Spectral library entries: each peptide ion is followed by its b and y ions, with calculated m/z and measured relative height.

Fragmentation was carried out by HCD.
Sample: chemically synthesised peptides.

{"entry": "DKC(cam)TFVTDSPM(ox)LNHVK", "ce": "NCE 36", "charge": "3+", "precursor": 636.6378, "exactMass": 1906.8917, "peak_mz": [147.113,244.129,246.181,383.240,404.160,426.700,427.731,471.247,497.283,505.208,610.367,652.276,751.344,757.403,852.392,854.455,941.487,967.419,1056.514,1157.562,1256.630], "y": [659,280,330,370,200,70,999,90,350,210,420,539,420,370,120,619,110,110,210,100,80], "ion": ["y1","b2","y2","y3","b3","b7^2+","y7^2+","y8^2+","y4","b4","y5","b5","b6","y6","b7","y7","y8","b8","y9","y10","y11"]}

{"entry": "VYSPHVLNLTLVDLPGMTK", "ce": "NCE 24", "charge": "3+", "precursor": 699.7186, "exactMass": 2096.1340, "peak_mz": [248.160,263.139,350.171,430.731,436.222,455.743,487.273,512.285,533.275,562.809,619.351,646.359,668.885,683.351,726.398,761.386,796.435,825.966,860.455,874.492,910.478,918.008,973.539,999.540,1023.562,1074.586,1124.610,1237.694,1451.789], "y": [60,90,40,70,30,40,60,90,589,240,220,250,70,30,110,999,30,40,909,50,140,180,440,30,190,140,260,140,30], "ion": ["y2","b2","b3","y8^2+","y4","b8^2+","y9^2+","b9^2+","y5","b10^2+","b11^2+","y6","b12^2+","b6","b13^2+","y7","b7","y15^2+","y8","y16^2+","b8","y17^2+","y9","y18^2+","b9","y10","b10","b11","b13"]}

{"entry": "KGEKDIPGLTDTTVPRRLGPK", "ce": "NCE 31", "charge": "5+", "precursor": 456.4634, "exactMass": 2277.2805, "peak_mz": [147.113,186.124,279.648,315.166,336.190,375.568,384.716,412.267,413.227,443.261,447.593,461.801,469.769,512.325,520.293,536.646,558.288,562.849,620.362,670.886,671.372,727.428,755.939,825.446], "y": [213,34,90,67,112,146,56,146,236,112,67,112,90,382,45,572,224,741,808,999,853,236,617,45], "ion": ["y1","b2","b5^2+","b3","b6^2+","y10^3+","b7^2+","y7^2+","b8^2+","b4","y12^3+","y8^2+","b9^2+","y9^2+","b10^2+","y15^3+","b5","y10^2+","y11^2+","y12^2+","b6","y13^2+","y14^2+","b8"]}

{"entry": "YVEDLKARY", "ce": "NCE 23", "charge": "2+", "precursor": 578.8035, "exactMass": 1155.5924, "peak_mz": [182.081,263.139,338.182,383.216,392.182,409.219,447.738,488.267,497.272,507.209,537.314,620.293,650.398,765.425,894.468,993.536], "y": [110,400,50,40,90,170,609,220,480,140,190,70,200,310,999,40], "ion": ["y1","b2","y2","y6^2+","b3","y3","y7^2+","b8^2+","y8^2+","b4","y4","b5","y5","y6","y7","y8"]}

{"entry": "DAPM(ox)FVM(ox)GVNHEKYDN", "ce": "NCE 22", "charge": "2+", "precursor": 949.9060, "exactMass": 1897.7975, "peak_mz": [411.151,431.159,539.246,578.228,668.289,677.296,744.834,805.348,824.332,826.366,856.874,883.879,892.393,919.390,980.422,1075.480,1094.464,1222.516,1231.523,1321.584,1360.566,1468.653,1488.661], "y": [31,41,62,41,41,62,82,31,41,185,999,402,258,72,41,62,10,82,21,31,31,31,21], "ion": ["y3","b4","y4","b5","y5","b6","b13^2+","y6","b7","b14^2+","y14^2+","b15^2+","y15^2+","y7","b9","y9","b10","y10","b11","y11","b12","y12","b13"]}